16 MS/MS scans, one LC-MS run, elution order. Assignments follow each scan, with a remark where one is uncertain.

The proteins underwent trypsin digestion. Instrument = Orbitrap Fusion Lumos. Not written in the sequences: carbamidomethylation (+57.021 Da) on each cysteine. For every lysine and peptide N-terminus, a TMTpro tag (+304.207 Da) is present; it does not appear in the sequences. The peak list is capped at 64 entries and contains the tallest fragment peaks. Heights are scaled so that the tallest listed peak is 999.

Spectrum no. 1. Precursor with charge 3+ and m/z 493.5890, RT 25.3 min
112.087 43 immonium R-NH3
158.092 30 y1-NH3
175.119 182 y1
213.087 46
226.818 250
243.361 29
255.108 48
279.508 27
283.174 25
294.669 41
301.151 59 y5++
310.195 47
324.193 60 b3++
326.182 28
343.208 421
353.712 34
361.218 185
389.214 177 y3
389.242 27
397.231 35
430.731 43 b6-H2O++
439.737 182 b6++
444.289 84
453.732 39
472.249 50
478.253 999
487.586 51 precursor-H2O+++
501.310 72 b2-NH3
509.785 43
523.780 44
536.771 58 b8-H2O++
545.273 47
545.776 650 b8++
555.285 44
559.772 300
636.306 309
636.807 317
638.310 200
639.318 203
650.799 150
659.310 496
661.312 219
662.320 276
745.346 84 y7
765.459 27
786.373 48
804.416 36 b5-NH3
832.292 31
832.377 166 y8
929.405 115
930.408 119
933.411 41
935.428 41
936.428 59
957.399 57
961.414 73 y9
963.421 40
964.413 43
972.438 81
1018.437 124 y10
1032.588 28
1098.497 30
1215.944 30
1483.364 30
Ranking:
1) RGESSGPDVS[Formyl]R	moderate
2) RGESS[Formyl]GPDVSR	very weak
Too few site-determining ions to place the modification firmly.

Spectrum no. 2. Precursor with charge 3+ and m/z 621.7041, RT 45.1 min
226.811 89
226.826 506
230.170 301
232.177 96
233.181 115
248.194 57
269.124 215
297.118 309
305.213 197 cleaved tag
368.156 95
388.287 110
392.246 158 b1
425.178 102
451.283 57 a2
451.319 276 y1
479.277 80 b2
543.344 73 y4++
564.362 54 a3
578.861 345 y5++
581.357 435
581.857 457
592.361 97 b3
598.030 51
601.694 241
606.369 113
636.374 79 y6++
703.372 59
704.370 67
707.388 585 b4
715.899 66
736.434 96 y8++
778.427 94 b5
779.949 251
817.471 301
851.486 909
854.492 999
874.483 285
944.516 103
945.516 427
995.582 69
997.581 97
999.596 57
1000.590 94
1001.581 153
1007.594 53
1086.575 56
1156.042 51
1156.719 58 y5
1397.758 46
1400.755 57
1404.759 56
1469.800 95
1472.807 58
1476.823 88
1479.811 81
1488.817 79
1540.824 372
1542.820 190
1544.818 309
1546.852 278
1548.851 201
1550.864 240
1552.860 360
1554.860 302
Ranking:
1) SSLDASS[Formyl]KK	weak
2) SSLDAS[Formyl]SKK	weak
Too few site-determining ions to place the modification firmly.

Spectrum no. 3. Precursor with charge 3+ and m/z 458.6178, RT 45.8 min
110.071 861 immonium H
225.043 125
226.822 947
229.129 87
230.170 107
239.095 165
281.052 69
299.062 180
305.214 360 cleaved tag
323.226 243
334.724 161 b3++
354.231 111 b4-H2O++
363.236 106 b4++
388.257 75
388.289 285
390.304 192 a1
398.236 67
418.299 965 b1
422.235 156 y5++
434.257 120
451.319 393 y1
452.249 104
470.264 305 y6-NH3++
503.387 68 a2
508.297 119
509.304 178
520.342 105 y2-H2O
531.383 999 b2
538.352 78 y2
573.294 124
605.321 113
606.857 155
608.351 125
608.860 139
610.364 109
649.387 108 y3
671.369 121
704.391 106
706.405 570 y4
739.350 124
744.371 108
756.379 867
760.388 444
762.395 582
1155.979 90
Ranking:
1) LLHGE[Dehydrated]SK	moderate
2) LLHGES[Dehydrated]K	very weak
Too few site-determining ions to place the modification firmly.

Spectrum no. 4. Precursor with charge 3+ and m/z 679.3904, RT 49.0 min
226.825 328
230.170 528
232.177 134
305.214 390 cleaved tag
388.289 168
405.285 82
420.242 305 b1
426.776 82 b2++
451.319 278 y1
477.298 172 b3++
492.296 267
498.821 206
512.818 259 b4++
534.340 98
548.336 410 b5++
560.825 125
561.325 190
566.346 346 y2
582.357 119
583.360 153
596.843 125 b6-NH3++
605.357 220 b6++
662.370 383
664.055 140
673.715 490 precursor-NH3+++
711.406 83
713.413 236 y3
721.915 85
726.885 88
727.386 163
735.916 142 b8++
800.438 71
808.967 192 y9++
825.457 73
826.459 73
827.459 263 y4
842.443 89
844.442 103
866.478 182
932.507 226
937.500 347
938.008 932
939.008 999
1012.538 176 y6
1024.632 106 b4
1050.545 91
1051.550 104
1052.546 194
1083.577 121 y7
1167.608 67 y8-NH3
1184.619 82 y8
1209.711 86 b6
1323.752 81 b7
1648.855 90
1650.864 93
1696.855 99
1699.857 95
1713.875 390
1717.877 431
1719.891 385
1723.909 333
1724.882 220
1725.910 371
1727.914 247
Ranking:
1) DKTAANNFS[Formyl]K	strong
Residues the ladder does not order: none

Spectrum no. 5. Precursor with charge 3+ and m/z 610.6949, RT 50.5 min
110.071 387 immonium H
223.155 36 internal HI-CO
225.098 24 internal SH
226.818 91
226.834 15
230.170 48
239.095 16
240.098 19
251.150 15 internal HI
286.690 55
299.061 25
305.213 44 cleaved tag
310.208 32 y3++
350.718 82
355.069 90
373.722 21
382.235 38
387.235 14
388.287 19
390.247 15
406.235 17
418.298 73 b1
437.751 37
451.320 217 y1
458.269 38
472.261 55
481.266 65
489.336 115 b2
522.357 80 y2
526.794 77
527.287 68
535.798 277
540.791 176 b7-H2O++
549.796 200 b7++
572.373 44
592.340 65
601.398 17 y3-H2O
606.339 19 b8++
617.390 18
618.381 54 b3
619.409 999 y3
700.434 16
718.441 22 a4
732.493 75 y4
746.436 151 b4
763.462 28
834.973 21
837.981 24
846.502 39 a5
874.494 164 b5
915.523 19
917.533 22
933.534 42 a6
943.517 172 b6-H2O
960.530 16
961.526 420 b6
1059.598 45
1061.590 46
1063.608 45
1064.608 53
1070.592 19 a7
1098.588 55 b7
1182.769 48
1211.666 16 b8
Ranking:
1) LAT[Formyl]QQSHIPAK	strong
Residues the ladder does not order: none

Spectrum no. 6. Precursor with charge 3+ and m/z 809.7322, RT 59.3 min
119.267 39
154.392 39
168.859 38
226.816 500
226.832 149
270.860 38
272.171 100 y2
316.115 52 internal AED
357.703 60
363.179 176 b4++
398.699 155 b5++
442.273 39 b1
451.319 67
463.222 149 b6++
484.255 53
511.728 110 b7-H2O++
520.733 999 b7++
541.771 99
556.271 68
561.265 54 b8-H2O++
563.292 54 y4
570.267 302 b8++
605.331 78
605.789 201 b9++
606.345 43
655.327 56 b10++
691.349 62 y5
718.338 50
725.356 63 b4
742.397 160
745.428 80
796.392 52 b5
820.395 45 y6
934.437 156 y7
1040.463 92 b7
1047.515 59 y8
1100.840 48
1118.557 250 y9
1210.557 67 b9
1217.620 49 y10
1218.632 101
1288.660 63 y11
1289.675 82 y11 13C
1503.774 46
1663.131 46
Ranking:
1) HD[Dehydrated]GEAEDVAVALNEQYQPR	weak
2) HDGE[Dehydrated]AEDVAVALNEQYQPR	very weak
Too few site-determining ions to place the modification firmly.

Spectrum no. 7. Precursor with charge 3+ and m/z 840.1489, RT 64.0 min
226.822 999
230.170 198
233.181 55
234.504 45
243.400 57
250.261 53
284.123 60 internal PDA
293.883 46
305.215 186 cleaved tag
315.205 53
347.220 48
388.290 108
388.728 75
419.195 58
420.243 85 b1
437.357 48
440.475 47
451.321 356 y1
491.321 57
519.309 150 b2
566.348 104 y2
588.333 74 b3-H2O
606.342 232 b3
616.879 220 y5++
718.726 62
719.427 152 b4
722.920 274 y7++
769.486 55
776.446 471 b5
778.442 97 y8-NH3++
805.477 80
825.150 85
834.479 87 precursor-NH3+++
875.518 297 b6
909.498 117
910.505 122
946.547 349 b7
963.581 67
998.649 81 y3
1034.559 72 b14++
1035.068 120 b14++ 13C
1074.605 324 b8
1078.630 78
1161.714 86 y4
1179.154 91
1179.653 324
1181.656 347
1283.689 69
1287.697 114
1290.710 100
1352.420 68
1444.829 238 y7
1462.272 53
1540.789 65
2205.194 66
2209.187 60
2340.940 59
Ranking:
1) S[Formyl]VSLGVAQPDAYKDK	strong
Residues the ladder does not order: P9-D10

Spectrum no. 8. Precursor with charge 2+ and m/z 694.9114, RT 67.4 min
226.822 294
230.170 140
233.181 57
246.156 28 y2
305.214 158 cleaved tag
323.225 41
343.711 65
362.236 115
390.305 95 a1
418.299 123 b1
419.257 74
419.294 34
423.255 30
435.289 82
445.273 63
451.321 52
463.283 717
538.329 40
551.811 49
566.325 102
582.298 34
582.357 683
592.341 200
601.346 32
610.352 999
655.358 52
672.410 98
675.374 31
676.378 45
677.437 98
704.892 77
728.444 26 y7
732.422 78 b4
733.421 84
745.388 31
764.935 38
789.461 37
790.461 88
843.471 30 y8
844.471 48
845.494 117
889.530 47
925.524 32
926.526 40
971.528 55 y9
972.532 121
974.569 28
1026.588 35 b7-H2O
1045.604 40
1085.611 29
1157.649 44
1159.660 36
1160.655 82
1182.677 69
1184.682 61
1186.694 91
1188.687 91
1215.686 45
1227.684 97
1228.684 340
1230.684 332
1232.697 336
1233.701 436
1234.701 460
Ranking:
1) IQS[Formyl]AIQAVAR	weak

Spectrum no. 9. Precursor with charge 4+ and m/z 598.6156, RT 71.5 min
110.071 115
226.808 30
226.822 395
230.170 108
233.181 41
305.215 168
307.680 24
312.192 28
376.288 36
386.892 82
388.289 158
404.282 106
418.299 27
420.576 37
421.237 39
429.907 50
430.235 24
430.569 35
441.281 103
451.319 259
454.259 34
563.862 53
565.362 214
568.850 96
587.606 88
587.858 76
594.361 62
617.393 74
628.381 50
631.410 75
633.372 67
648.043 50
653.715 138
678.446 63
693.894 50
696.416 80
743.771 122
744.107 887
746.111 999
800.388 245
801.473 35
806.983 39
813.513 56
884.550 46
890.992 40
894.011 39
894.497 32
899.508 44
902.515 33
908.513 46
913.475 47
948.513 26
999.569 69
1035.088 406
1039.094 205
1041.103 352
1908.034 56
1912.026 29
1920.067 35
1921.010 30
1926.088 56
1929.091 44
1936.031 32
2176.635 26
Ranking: no peptide assigned

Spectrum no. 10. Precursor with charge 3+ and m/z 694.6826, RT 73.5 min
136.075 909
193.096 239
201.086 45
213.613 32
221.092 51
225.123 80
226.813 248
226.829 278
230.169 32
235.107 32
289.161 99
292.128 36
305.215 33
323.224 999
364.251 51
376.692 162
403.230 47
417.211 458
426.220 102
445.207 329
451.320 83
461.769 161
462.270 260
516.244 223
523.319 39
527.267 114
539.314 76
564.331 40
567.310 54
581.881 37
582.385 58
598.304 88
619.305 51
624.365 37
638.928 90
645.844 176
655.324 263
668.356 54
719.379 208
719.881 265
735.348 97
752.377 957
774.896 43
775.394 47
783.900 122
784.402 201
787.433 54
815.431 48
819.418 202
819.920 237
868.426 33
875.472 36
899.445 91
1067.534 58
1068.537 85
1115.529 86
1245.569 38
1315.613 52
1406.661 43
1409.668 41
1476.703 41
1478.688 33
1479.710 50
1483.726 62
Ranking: unidentified

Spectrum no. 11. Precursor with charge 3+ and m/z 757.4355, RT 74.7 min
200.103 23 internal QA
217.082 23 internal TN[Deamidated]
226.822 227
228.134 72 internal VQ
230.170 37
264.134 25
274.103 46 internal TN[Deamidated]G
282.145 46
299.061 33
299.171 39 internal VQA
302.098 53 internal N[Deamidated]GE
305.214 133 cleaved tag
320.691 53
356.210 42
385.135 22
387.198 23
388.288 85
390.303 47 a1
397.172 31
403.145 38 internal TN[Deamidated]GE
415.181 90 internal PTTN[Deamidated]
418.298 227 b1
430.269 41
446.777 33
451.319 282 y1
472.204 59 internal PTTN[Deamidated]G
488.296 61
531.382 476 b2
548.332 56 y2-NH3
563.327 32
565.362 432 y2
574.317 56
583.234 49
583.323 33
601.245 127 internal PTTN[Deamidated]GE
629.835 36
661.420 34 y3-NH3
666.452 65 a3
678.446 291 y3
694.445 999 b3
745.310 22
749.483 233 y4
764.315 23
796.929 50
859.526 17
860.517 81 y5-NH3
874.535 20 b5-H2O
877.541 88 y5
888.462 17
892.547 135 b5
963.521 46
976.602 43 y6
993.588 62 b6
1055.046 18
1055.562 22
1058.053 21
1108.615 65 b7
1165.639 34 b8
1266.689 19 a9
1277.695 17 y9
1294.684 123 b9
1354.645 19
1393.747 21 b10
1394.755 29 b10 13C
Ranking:
1) LIYPTTN[Deamidated]GEVQALNK	very strong
Residues the ladder does not order: P4-T5

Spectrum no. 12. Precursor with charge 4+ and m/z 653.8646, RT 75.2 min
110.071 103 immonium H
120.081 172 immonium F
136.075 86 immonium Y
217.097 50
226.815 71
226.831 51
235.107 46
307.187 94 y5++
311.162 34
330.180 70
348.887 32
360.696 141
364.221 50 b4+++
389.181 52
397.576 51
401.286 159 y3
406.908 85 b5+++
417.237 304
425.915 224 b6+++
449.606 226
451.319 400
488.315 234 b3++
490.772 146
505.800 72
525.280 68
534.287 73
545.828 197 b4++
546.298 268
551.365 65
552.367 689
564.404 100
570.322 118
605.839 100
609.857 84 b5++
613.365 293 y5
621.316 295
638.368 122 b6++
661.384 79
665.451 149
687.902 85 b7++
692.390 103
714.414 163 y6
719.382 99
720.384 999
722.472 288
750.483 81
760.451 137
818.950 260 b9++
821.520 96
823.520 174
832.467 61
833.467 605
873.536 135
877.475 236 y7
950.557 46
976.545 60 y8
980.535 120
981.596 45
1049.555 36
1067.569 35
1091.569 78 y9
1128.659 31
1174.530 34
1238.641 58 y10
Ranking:
1) KTHN[Deamidated]QGVFDVYTPDILR	very strong
Residues the ladder does not order: K1-H3, P13-D14, I15-R17

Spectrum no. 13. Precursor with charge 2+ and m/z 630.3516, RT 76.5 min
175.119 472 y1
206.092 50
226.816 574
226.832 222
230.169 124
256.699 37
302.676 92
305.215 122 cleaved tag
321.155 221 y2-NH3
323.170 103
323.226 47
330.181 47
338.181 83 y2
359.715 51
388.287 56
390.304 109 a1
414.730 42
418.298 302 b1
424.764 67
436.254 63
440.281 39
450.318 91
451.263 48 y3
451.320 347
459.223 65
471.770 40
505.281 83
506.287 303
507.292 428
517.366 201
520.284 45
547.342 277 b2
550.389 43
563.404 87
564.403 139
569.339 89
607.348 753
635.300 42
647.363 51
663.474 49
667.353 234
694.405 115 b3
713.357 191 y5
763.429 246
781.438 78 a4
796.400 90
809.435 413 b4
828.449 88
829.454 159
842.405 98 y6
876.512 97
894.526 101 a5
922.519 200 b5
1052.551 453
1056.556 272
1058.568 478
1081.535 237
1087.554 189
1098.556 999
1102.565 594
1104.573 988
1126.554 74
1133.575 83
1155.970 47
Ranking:
1) LEFS[Formyl]IYR	strong
Residues the ladder does not order: none

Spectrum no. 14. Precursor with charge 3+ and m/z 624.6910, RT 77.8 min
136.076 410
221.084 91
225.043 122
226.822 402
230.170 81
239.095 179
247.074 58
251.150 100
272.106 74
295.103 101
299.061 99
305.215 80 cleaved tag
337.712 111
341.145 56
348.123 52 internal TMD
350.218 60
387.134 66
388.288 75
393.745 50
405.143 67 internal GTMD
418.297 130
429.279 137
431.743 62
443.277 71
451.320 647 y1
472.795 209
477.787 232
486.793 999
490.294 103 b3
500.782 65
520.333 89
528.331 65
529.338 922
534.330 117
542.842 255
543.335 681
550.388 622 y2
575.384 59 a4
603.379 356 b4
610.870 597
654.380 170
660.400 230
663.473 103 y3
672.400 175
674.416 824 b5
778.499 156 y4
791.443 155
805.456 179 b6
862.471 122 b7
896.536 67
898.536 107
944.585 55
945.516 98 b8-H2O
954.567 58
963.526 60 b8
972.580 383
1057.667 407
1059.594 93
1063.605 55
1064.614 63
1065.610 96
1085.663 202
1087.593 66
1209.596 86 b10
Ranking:
1) GAGLAMGTMDIVK	very strong
Residues the ladder does not order: G1-G3

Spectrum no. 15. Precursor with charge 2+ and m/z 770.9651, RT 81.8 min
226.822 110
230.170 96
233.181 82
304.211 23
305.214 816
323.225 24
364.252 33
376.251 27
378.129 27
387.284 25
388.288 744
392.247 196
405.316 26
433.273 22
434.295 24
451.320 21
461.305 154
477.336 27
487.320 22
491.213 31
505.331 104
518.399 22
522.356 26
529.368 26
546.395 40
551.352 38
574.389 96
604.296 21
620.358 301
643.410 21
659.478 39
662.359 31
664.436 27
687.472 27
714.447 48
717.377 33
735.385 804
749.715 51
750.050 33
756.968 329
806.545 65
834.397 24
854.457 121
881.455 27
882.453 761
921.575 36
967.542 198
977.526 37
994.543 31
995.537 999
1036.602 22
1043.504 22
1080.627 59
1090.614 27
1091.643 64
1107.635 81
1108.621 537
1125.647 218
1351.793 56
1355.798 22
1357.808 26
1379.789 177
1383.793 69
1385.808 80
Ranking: no peptide assigned

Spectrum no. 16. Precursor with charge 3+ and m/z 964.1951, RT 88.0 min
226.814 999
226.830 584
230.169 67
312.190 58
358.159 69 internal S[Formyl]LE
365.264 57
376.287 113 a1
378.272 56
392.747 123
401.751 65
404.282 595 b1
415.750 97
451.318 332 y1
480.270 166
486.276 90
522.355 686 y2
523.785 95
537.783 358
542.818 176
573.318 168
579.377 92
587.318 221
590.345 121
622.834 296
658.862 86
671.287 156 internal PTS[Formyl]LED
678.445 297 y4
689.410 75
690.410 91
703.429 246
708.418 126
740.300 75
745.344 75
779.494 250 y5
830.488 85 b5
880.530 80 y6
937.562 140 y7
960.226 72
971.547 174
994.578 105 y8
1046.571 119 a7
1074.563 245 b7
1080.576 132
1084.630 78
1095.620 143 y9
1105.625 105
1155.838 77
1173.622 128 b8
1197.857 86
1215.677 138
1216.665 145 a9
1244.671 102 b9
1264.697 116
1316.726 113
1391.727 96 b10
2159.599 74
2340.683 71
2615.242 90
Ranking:
1) VPTS[Formyl]LEDVAFLQYTGGTTGVAK	weak
2) VPT[Formyl]SLEDVAFLQYTGGTTGVAK	very weak
Too few site-determining ions to place the modification firmly.